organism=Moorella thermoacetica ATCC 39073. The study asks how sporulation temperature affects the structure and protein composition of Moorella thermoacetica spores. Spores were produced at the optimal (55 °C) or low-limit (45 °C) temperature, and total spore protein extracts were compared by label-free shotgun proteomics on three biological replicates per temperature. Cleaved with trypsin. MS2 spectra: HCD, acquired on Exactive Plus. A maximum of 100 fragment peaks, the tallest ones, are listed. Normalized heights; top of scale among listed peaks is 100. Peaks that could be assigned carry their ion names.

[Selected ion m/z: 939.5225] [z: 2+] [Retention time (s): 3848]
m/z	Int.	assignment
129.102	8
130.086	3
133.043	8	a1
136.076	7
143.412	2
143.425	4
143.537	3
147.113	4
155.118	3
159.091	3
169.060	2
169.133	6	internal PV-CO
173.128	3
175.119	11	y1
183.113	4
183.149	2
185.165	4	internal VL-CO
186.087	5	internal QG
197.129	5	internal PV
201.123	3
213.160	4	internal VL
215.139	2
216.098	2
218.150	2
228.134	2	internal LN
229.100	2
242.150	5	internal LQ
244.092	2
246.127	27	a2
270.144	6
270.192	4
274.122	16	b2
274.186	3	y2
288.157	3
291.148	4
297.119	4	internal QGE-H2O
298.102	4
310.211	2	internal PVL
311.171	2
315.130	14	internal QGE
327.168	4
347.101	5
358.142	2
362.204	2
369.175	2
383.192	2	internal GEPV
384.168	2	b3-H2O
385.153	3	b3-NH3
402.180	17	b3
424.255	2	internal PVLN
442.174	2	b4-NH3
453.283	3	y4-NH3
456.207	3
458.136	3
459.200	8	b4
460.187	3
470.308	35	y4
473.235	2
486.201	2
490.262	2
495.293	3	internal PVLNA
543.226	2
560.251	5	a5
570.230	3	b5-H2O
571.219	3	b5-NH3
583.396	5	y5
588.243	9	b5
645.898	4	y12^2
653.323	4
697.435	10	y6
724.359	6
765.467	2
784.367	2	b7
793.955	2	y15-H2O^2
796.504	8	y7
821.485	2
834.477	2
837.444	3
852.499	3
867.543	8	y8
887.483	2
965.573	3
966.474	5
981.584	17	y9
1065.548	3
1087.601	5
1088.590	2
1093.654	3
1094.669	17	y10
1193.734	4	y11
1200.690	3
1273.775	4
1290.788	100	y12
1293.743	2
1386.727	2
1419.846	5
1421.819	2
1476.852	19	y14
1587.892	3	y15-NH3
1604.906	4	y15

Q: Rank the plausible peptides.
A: C[Carbamidomethyl]LQGEPVLNAVNIPVVR
P(correct): 90%
Lower-ranked matches: none close